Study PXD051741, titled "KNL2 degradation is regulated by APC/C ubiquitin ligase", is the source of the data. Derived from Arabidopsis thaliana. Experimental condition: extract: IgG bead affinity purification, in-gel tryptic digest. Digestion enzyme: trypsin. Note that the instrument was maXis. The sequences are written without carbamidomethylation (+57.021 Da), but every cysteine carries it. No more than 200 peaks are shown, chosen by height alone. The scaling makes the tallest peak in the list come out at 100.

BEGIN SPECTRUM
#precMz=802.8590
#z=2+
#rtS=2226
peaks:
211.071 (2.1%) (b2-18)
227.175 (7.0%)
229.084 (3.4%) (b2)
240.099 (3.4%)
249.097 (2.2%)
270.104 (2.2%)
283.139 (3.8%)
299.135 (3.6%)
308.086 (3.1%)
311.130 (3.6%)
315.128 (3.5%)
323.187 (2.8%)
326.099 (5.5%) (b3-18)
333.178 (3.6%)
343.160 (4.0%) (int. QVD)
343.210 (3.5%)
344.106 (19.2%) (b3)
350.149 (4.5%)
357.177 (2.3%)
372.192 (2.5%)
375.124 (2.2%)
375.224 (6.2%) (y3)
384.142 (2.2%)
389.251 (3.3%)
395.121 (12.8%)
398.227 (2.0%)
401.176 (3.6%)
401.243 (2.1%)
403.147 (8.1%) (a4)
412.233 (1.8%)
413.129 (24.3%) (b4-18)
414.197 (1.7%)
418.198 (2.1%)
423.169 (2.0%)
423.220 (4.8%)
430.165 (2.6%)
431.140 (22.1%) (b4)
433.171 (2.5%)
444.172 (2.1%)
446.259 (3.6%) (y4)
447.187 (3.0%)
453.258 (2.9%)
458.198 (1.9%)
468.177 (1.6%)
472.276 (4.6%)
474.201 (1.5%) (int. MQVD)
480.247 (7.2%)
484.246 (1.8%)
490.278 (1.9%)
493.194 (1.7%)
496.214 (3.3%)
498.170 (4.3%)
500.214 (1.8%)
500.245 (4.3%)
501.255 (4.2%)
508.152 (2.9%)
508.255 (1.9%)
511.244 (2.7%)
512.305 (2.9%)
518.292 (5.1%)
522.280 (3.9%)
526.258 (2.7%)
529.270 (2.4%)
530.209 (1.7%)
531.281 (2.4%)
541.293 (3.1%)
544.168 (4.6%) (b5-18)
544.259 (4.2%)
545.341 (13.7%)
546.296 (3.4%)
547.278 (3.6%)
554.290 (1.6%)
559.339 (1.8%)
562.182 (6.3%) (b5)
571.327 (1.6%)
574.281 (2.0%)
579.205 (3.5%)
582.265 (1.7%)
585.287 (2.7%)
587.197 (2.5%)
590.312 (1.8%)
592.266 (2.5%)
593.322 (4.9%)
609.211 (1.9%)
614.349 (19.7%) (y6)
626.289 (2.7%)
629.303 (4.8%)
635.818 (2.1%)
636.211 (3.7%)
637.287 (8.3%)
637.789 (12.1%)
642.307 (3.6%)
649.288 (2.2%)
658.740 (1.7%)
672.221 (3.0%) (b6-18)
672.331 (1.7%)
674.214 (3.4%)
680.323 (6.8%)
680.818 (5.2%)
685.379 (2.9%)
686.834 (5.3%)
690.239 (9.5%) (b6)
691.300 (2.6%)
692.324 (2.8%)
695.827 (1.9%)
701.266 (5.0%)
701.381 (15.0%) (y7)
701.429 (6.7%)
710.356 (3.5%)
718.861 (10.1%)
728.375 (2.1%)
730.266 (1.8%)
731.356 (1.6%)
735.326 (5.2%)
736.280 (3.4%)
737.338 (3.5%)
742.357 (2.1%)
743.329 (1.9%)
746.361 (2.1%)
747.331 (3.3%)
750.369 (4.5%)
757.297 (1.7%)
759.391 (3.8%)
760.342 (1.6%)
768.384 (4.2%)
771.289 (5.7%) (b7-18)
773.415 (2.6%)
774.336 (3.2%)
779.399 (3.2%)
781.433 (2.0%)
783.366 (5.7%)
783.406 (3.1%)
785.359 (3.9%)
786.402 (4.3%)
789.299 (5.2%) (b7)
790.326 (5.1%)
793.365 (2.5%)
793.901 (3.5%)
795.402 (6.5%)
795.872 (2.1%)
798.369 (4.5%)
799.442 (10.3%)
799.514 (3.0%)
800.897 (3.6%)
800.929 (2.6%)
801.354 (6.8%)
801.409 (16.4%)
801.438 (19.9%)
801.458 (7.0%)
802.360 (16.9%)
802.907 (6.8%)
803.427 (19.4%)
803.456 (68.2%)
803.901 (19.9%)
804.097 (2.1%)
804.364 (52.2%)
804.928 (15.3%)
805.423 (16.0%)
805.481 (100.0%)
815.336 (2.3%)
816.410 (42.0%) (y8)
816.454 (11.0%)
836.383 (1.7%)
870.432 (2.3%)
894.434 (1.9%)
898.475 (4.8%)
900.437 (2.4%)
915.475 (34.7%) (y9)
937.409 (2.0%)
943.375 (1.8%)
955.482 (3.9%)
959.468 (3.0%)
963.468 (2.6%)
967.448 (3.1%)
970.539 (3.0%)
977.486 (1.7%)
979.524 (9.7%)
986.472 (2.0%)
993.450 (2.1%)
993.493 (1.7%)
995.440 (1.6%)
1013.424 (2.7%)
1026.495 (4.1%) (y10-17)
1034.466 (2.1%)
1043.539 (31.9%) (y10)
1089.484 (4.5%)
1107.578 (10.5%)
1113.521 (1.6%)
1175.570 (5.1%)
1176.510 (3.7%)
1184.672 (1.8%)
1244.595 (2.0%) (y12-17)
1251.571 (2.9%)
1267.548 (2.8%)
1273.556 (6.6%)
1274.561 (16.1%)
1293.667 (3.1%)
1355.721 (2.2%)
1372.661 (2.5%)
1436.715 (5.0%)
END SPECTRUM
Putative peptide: [+42.0106]-EGDSMQVDSPAAVEK
Conf.: 85%
Could also be: another sequence or form (confidence 15%)
Chemical formula: C65H105N17O28S
Calculated monoisotopic mass: 1603.7036 Da
Precursor error: -0.1 ppm
Share of listed intensity explained: 23%
Bonds covered: 10 of 14
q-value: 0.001
Order not fixed by the main ion series: E1-G2, P10-A11, V13-K15